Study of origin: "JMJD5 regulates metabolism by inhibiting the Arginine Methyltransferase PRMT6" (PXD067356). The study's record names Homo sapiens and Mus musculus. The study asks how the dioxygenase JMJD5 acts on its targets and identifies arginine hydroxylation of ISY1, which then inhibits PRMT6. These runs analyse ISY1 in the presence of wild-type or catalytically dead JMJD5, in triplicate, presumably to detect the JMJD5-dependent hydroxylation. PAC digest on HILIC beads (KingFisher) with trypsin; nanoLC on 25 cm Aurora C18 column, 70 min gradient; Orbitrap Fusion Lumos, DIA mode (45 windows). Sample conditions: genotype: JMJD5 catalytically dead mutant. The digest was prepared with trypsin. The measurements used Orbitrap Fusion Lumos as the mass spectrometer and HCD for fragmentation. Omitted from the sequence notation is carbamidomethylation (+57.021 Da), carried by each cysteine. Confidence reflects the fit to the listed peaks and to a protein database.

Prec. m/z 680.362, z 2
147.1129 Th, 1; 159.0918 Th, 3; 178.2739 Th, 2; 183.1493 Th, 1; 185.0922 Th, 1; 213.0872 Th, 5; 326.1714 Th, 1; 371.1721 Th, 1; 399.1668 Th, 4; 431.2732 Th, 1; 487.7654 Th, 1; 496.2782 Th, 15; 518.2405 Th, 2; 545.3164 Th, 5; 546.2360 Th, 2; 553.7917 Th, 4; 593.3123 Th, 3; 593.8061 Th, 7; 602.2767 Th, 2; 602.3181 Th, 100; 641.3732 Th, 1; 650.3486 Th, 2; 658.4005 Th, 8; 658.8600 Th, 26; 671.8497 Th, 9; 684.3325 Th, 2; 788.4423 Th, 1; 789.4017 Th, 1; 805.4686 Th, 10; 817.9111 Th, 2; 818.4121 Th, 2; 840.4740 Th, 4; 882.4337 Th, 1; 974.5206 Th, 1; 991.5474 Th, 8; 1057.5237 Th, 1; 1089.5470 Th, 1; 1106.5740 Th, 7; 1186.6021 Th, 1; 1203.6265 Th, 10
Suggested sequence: (+43.01)-IPDWFLNRQK
Confidence: very likely
Modifications: carbamylation on the N-terminus
Formula: C63H94N18O16
Calculated monoisotopic mass: 1358.7095 Da
Share of listed intensity explained: 81%
Cleavages seen: 8 of 9
Precursor neutral mass: 1358.709 Da
Ions assigned:
147.1129 Th, 1 "y1"; 159.0918 Th, 3 "imm. W"; 178.2739 Th, 2 "unassigned"; 183.1493 Th, 1 "unassigned"; 185.0922 Th, 1 "internal PD-28"; 213.0872 Th, 5 "internal PD"; 326.1714 Th, 1 "unassigned"; 371.1721 Th, 1 "unassigned"; 399.1668 Th, 4 "internal PDW"; 431.2732 Th, 1 "y3"; 487.7654 Th, 1 "y7-17(2+)"; 496.2782 Th, 15 "y7(2+)"; 518.2405 Th, 2 "unassigned"; 545.3164 Th, 5 "y4"; 546.2360 Th, 2 "internal PDWF"; 553.7917 Th, 4 "y8(2+)"; 593.3123 Th, 3 "y9-18(2+)"; 593.8061 Th, 7 "y9-17(2+)"; 602.2767 Th, 2 "unassigned"; 602.3181 Th, 100 "y9(2+)"; 641.3732 Th, 1 "y5-17"; 650.3486 Th, 2 "unassigned"; 658.4005 Th, 8 "y5"; 658.8600 Th, 26 "unassigned"; 671.8497 Th, 9 "precursor-17(2+)"; 684.3325 Th, 2 "unassigned"; 788.4423 Th, 1 "y6-17"; 789.4017 Th, 1 "unassigned"; 805.4686 Th, 10 "y6"; 817.9111 Th, 2 "unassigned"; 818.4121 Th, 2 "unassigned"; 840.4740 Th, 4 "unassigned"; 882.4337 Th, 1 "unassigned"; 974.5206 Th, 1 "y7-17"; 991.5474 Th, 8 "y7"; 1057.5237 Th, 1 "unassigned"; 1089.5470 Th, 1 "y8-17"; 1106.5740 Th, 7 "y8"; 1186.6021 Th, 1 "y9-17"; 1203.6265 Th, 10 "y9"